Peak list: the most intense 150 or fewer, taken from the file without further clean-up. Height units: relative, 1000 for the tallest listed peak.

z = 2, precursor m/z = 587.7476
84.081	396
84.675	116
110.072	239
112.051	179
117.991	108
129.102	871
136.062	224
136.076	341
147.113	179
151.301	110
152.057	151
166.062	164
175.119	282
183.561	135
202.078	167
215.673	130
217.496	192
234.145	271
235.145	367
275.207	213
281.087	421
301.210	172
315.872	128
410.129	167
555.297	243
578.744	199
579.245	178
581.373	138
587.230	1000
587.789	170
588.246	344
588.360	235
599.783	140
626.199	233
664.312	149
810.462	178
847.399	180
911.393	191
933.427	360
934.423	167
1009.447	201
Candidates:
  [Formyl]-HDETDVTDSK - fairly high
PTMs: formylation on the N-terminus
Chemical formula: C46H71N13O23
Calculated monoisotopic mass: 1173.4786 Da
Precursor mass error: +1.8 ppm
Backbone bonds with an ion: 7 of 9
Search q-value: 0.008
Organism: Segatella baroniae
Precursor neutral mass: 1173.481 Da
Stretches of unproven order: V6-D8
Fragment annotation:
imm(K-NH3) 84.081
imm(H) 110.072
y1-H2O 129.102
y1 147.113
b1 166.062
y2 234.145
b2 281.087
b3 410.129
precursor-H2O(2+) 578.744
precursor-H2O(2+) 13C 579.245
b5 626.199
y6 664.312
y9 1009.447

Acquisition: The material is from Segatella baroniae B14. Conditions of this sample: strain: B14; material: cells; medium: M2-B. The proteins had been digested by trypsin. Tandem mass spectra were obtained on Q Exactive HF by means of HCD fragmentation.